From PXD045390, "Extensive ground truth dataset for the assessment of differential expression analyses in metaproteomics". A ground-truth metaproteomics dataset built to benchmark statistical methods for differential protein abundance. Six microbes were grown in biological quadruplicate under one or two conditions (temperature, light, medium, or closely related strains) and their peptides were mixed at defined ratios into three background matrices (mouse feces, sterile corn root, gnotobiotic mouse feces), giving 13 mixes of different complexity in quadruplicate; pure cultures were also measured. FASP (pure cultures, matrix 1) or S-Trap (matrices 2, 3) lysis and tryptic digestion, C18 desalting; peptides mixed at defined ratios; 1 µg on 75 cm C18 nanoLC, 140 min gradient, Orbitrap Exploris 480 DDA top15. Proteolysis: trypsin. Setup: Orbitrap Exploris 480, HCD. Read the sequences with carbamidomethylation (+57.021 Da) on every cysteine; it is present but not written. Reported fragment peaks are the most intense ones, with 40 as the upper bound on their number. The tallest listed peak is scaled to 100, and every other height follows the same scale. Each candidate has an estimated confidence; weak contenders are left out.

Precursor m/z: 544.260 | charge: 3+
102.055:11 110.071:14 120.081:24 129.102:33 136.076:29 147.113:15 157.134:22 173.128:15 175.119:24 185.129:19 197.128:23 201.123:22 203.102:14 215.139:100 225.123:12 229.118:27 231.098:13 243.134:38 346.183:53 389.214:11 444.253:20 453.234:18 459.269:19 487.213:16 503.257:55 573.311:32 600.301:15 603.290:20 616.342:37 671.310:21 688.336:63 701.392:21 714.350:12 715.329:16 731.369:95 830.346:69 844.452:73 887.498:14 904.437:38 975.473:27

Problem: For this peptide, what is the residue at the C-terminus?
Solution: R, that is, arginine.

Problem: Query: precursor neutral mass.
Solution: The calculation (m/z − 1.00728) × 3 returns 1629.758 Da.

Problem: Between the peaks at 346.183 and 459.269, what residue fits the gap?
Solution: The spacing comes out at 113.086. That corresponds to leucine or isoleucine (L/I), residue mass 113.084.

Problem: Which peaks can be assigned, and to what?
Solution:
y1 +R: 175.12
y3 +GN: 346.18
y4 +L: 459.27
y5 +N: 573.31
y6 +D: 688.34
b5: 487.21
b6 +I: 600.30
b7 +D: 715.33
b8 +D: 830.35
y6-NH3: 671.31
imm. E: 102.06

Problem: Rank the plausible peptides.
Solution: DGKGEIDDIDNLGNR
ID confidence: secure
Apparently also in the isolation window: EIIDLGNGQK/2 at m/z 543.79, with y1 147.11, b2 243.13, y5 503.26, y6 616.34, y7 731.37, y8 844.45